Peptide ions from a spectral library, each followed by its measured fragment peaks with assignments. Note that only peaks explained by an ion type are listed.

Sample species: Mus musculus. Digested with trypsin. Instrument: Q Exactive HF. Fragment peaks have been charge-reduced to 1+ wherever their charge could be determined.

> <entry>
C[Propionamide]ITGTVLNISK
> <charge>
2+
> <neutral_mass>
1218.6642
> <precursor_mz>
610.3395
	129.103 [3] y1-H2O+
	130.087 [2] y1-NH3+
	147.059 [15] a1+
	147.113 [3] y1+
	200.140 [1] int. LN-CO
	215.140 [2] int. IT
	216.135 [1] y2-H2O+
	228.135 [3] int. LN
	234.146 [8] y2+
	260.144 [100] a2+
	288.138 [14] b2+
	327.204 [2] int. VLN
	341.219 [1] int. LNI
	347.230 [3] y3+
	359.193 [2] int. TGTV
	389.186 [6] b3+
	428.251 [1] int. TVLN
	444.247 [2] y4-NH3+
	461.273 [9] y4+
	574.358 [9] y5+
	673.426 [5] y6+
	774.474 [3] y7+
	831.496 [13] y8+
	914.533 [3] y9-H2O+
	915.517 [2] y9-NH3+
	932.544 [44] y9+
	1045.629 [2] y10+
Estimated confidence: 0.90

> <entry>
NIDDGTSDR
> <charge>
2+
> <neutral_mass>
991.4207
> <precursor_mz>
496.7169
	112.088 [3] imm R-NH3
	131.082 [3] int. GT-CO
	158.093 [3] y1-NH3+
	159.077 [3] int. GT
	175.119 [27] y1+
	200.140 [100] a2+
	201.124 [8] int. ID-CO
	211.108 [3] b2-NH3+
	228.135 [16] b2+
	229.119 [6] int. ID
	377.179 [4] y3+
	478.227 [3] y4+
	535.249 [35] y5+
	650.276 [26] y6+
	747.293 [5] y7-H2O+
	765.302 [81] y7+
Estimated confidence: 0.99